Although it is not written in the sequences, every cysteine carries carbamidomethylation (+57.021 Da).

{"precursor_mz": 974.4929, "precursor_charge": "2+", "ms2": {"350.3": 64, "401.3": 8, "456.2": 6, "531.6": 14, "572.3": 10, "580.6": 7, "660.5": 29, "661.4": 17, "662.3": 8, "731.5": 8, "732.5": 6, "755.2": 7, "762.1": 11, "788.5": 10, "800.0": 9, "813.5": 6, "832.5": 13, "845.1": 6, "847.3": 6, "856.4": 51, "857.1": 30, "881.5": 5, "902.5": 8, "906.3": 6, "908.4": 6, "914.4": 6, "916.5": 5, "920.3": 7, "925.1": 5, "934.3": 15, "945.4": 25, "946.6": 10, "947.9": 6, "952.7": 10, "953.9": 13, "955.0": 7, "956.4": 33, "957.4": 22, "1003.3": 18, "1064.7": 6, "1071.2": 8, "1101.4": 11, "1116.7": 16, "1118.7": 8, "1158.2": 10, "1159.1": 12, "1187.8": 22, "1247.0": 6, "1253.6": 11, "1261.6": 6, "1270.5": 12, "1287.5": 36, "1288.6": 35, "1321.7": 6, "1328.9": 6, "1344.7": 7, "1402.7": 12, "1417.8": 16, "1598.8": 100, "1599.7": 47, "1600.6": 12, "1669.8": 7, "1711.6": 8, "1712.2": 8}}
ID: VHLPVDQ[Deamidated]GGVLATENQNR [95%]
Elemental formula: C82H134N26O29; Monoisotopic mass: 1946.9810 Da; Explained intensity: 50%; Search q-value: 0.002; Source protein: chitin deacetylase (M408DRAFT_16846, A0A0C3B5V2); Location: 249-266; Taxon: Serendipita vermifera; Order not fixed by the main ion series: P4-V5, Q7-G8, G9-V10, N15-R18
Labelled peaks: y4 at 531.6; y5 at 660.5; y7 at 832.5; y8 at 945.4; y10 at 1101.4; y12 at 1287.5; y13 at 1402.7; y15 at 1598.8; y15^2 at 800.0; y16^2 at 856.4; y17^2 at 925.1; b3 at 350.3; b11 at 1116.7; b12 at 1187.8; b14 at 1417.8; b13-H2O or y12-NH3 at 1270.5; y15 M+1 at 1599.7

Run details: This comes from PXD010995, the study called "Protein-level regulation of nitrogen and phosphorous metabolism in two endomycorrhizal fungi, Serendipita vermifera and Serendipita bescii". The specimen is from Serendipita vermifera MAFF 305830. Sample conditions: method: 2D LC-MS/MS, LTQ Orbitrap. Proteolysis: trypsin. MS2 resolution: low (0.5 m/z tolerance).